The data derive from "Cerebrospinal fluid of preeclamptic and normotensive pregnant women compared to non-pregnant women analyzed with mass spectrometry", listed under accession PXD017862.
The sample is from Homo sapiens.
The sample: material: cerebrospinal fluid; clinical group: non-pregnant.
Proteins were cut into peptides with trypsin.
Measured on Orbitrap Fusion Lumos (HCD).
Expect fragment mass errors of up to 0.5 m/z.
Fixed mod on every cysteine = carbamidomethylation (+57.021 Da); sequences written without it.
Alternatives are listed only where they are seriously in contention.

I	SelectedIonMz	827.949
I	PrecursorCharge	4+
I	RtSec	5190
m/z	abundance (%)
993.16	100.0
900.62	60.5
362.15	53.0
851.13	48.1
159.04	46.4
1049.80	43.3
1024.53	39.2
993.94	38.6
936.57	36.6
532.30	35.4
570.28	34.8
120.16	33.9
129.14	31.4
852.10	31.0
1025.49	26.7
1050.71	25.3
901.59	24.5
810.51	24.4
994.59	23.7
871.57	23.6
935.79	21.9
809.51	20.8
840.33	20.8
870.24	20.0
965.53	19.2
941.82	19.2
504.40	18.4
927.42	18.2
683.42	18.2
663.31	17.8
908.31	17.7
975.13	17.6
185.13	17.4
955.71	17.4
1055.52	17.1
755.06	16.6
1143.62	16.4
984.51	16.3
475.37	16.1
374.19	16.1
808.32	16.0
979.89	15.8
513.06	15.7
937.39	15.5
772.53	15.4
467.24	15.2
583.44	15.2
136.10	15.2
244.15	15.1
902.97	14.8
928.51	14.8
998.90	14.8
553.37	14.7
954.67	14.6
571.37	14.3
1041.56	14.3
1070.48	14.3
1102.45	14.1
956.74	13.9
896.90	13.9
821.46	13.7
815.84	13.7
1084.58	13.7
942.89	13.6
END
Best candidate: GATDNKGPVLAWINAVSAFRALEQDLPVNIK isolated at M+1
P(correct): 0.75
Also possible: GATDNKGPVLAWINAVSAFRALEQ[Deamidated]DLPVNIK (0.10)
A deamidated peptide is hard to tell from a heavier isotope of the unmodified one.
Measured neutral mass: 3307.767 Da (M+1 peak)
Identified fragments (best match):
120.16: F immonium
129.14: b2 or y1-H2O
159.04: W immonium
374.19: y3
513.06: b11^2+
553.37: y5-NH3
570.28: y5
571.37: y5 13C
683.42: y6
755.06: b15^2+
840.33: b9
851.13: y15^2+
900.62: y16^2+
993.16: y18^2+
1024.53: b11
1025.49: b11 13C
1049.80: y19^2+
1055.52: y9
1070.48: b21^2+